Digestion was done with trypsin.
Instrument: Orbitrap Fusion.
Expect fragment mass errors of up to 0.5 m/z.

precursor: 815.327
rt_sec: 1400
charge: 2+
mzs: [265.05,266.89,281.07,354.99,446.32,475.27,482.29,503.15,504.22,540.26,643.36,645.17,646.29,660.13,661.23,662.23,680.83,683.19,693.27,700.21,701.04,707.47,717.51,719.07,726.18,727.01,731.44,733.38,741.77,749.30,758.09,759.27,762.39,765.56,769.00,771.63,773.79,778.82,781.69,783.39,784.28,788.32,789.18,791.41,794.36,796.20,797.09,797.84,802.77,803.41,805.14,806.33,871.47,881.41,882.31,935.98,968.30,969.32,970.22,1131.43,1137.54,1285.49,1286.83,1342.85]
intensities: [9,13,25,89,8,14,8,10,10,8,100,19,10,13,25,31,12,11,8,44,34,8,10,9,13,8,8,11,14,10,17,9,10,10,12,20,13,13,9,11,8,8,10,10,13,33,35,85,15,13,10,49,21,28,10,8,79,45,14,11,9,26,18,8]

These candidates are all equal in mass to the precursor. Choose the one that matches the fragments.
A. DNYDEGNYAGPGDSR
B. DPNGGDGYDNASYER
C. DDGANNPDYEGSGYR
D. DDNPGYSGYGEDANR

DDNPGYSGYGEDANR, choice D.

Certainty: 99%
Peak annotations: 643.36 y12++, 968.30 y9+, 806.33 p-H2O++, 700.21 y13++, 662.23 b6+, 881.41 y8+, 1285.49 y12+, 661.23 y6+, 645.17 b6-NH3+, 758.09 y14++, 475.27 y4+, 1131.43 y10+, 646.29 b6-NH3+ M+1, 749.30 b7+, 882.31 y8+ M+1, 789.18 b8-NH3+, 788.32 b8-H2O+, 482.29 b5-NH3+